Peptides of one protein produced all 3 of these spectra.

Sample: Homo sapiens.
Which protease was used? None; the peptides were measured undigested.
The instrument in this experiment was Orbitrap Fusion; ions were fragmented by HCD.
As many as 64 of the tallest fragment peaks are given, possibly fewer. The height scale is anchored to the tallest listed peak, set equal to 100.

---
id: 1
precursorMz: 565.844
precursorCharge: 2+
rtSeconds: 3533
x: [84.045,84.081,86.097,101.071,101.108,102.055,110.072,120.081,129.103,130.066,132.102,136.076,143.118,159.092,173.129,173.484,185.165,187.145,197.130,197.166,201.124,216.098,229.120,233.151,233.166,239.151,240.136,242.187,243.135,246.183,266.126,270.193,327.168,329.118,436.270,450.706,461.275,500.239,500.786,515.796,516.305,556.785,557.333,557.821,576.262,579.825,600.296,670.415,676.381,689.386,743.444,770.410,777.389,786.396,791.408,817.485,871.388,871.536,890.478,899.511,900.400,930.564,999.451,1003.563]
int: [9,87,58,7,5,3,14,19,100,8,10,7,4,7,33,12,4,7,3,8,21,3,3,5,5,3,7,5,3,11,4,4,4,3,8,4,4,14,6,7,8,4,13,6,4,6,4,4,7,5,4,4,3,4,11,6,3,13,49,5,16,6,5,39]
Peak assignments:
mz,ion
246.18,y2
461.28,y4
689.39,y6
817.49,y7
930.56,y8
201.12,b2
557.33,b5
670.42,b6
173.13,a2
84.05,Q-NH3 immonium
84.08,K-NH3 immonium
86.10,L/I immonium
101.07,Q immonium
101.11,K immonium
Rank 1: SLLKDISQKV (0.99)
Another precursor seems to contribute: KLVDRTWTL, 2+, precursor 566.33. Ions: y1 132.10, y2 233.15, b2 242.19, y5 676.38, y6 791.41, y7 890.48, b7 899.51, y8 1003.56

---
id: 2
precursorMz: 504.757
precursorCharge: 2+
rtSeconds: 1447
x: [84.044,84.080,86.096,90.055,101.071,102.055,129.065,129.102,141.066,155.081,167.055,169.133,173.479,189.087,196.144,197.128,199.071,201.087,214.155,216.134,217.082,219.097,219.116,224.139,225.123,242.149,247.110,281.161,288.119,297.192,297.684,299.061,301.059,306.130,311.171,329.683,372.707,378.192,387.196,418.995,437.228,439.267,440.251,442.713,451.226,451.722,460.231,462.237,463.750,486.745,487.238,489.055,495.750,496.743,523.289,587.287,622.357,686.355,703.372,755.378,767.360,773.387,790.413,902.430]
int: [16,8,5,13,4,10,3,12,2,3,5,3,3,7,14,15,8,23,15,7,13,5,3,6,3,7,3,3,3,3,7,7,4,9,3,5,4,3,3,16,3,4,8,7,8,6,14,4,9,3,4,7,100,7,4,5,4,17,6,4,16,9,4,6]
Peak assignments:
mz,ion
90.06,y1
219.10,y2
306.13,y3
767.36,y7
242.15,b2
790.41,b7
460.23,b8^2
201.09,y2-H2O
288.12,y3-H2O
224.14,b2-H2O
225.12,b2-NH3
311.17,b3-H2O
439.27,b4-H2O
440.25,b4-NH3
587.29,b5-NH3
686.36,b6-NH3
773.39,b7-NH3
387.20,b7-NH3^2
902.43,b8-NH3
451.23,b8-H2O^2
451.72,b8-NH3^2
101.07,a1
214.16,a2
495.75,prec-H2O^2
189.09,int. SE-CO
199.07,int. SE-H2O
216.13,int. SK
217.08,int. SE
219.12,int. M[Oxidation]V-CO
247.11,int. M[Oxidation]V
462.24,int. SKM[Oxidation]V
84.04,E-H2O immonium
84.08,K-NH3 immonium
86.10,L/I immonium
102.06,E immonium
Rank 1: QLSKM[Oxidation]VSEA (0.99)

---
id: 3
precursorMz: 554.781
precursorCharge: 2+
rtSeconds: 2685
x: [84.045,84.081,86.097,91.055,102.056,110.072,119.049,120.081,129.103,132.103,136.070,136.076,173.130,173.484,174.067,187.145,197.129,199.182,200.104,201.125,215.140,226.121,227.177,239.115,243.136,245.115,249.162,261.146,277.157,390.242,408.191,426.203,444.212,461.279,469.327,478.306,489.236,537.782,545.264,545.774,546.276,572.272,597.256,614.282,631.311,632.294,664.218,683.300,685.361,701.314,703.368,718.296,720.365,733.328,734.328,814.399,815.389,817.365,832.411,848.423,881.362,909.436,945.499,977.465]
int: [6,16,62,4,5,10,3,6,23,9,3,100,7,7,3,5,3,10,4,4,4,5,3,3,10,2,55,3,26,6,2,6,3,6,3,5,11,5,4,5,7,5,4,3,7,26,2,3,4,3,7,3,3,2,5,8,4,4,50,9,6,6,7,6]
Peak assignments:
mz,ion
132.10,y1
261.15,y2
703.37,y6
832.41,y7
945.50,y8
277.16,b2
720.37,b6
848.42,b7
977.47,b8
489.24,b8^2
243.14,y2-H2O
685.36,y6-H2O
814.40,y7-H2O
815.39,y7-NH3
631.31,b5-H2O
632.29,b5-NH3
249.16,a2
545.77,prec-H2O^2
546.28,prec-NH3^2
200.10,int. AQ
444.21,int. EDKA
84.05,E-H2O immonium
84.08,K-NH3 immonium
86.10,L/I immonium
102.06,E immonium
136.08,Y immonium
Rank 1: YLEDKAQEL (0.99)

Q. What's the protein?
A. Laminin subunit beta-1 (LAMB1, P07942).